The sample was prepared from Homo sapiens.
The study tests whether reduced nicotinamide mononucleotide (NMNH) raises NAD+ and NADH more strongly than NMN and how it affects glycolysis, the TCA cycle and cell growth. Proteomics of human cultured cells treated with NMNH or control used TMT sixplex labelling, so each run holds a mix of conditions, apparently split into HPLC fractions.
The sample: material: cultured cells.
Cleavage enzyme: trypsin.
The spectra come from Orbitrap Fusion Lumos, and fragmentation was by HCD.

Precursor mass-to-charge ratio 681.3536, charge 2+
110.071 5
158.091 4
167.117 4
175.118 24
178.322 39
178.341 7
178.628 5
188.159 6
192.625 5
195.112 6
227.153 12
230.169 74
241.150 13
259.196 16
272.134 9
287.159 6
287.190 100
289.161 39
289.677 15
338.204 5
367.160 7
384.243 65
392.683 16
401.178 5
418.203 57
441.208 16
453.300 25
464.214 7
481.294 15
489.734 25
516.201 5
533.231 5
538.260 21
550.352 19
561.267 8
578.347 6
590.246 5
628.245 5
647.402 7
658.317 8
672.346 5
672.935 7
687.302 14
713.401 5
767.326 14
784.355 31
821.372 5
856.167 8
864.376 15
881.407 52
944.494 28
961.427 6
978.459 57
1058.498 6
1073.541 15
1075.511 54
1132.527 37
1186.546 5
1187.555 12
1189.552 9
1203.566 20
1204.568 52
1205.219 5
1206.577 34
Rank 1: (tmt)-GPPPPPGDENR, probability 99%
Molecular formula: C56[13C]4H93N16[15N]O19
Intensity explained: 72%
Backbone bonds with an ion: 10 of 10
Protein: Splicing factor 3B subunit 2 (SF3B2, Q13435)
Residues: 248-258
Protein's organism: Homo sapiens
Neutral mass: 1360.693 Da
Ion assignments: {"158.09": "y1-NH3", "167.12": "internal PP-CO", "175.12": "y1", "195.11": "internal PP", "230.17": "intact tag", "259.20": "a1", "272.13": "y2-NH3", "287.19": "b1", "289.16": "y2", "367.16": "internal PPGD", "384.24": "b2", "392.68": "y7^2+", "401.18": "y3-NH3", "418.20": "y3", "441.21": "y8^2+", "453.30": "a3", "464.21": "internal PPPGD", "481.29": "b3", "489.73": "y9^2+", "516.20": "y4-NH3", "533.23": "y4", "538.26": "y10^2+", "550.35": "a4", "561.27": "internal PPPPGD", "578.35": "b4", "590.25": "y5", "672.35": "precursor-H2O^2+", "687.30": "y6", "767.33": "y7-NH3", "784.36": "y7", "864.38": "y8-NH3", "881.41": "y8", "944.49": "b8", "961.43": "y9-NH3", "978.46": "y9", "1073.54": "b9", "1075.51": "y10"}